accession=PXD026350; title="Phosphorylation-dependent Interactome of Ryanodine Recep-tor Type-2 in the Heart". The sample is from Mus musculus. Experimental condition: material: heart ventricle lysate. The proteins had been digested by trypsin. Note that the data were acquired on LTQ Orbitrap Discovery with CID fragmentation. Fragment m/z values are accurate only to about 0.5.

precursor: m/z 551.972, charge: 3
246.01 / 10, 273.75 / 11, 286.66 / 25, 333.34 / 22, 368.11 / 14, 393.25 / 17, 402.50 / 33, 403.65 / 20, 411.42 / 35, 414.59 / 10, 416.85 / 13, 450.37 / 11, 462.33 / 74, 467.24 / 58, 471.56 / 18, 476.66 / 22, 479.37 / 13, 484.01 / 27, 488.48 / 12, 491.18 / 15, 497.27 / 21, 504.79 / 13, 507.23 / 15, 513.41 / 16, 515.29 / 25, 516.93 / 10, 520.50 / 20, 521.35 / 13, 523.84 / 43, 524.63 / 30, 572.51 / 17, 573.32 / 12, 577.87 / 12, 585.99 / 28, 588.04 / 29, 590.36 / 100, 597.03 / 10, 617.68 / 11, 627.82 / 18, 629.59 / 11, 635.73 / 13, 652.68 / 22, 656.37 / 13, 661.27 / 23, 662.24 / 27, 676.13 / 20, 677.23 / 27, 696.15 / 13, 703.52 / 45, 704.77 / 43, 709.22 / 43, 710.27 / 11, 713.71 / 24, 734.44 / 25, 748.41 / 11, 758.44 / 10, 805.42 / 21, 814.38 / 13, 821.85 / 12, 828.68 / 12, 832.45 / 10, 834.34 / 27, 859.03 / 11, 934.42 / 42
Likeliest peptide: (cam)-QKVAPLGAELQESAR (prob. 30%); alternatively QK(cam)VAPLGAELQESAR (prob. 25%); alternatively none of these (prob. 45%)
Assignments (best match):
y3	333.34
y4	462.33
y5	590.36
y6	703.52
y7	832.45
y7^2	416.85
y11^2	585.99
b9^2	476.66
b11^2	597.03
b13^2	704.77